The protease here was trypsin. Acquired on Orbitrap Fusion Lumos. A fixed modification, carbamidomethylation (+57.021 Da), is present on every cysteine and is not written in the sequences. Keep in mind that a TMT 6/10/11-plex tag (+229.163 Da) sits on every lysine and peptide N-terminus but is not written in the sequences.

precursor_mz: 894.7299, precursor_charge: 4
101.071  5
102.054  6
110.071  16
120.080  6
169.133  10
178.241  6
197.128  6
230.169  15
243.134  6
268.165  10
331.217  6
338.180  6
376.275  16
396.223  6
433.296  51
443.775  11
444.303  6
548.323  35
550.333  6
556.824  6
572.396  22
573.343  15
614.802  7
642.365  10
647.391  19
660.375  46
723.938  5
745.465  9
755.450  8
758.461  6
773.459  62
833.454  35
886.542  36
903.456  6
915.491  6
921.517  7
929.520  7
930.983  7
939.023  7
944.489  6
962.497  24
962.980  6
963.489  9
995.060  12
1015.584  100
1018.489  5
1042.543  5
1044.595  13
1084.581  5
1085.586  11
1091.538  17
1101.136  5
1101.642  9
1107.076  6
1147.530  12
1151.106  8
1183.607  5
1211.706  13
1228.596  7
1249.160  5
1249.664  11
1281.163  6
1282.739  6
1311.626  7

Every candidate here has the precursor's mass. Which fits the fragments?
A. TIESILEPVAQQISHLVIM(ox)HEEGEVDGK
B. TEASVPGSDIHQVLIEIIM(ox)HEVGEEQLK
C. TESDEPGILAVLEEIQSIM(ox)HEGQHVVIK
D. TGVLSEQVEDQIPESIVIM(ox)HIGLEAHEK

TIESILEPVAQQISHLVIM(ox)HEEGEVDGK, candidate A.

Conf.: almost certain, 99%
Peak labels: 1015.584 [b7]; 773.459 [b5]; 433.296 [y2]; 660.375 [b4]; 886.542 [b6]; 833.454 [y6]; 548.323 [y3]; 962.497 [y7]; 647.391 [y4]; 1091.538 [y8]; 110.071 [H immonium]; 376.275 [y1]; 573.343 [b3]; 230.169 [intact tag]; 1211.706 [b9]; 1044.595 [b17^2]; 995.060 [b16^2]; 1249.664 [y21-CH4SO^2 isotope]; 268.165 [internal PVA]; 169.133 [internal PV-CO]; 642.365 [b4-H2O]; 1101.642 [b18^2 isotope]; 745.465 [a5]; 963.489 [y15^2 isotope]; 755.450 [b5-H2O]; 1311.626 [y10-CH4SO]; 1228.596 [y9]; 930.983 [y15-CH4SO^2]; 929.520 [b15-H2O^2]; 614.802 [y9^2]; 944.489 [y7-H2O]; 396.223 [internal PVAQ]; 197.128 [internal PV]; 243.134 [internal IE]; 338.180 [internal ISH]; 444.303 [b2]; 102.054 [E immonium]; 1282.739 [b10]; 1281.163 [y21^2]; 331.217 [b1]; 962.980 [y15^2]; 101.071 [Q immonium]; 1101.136 [b18^2]; 1249.160 [y21-CH4SO^2]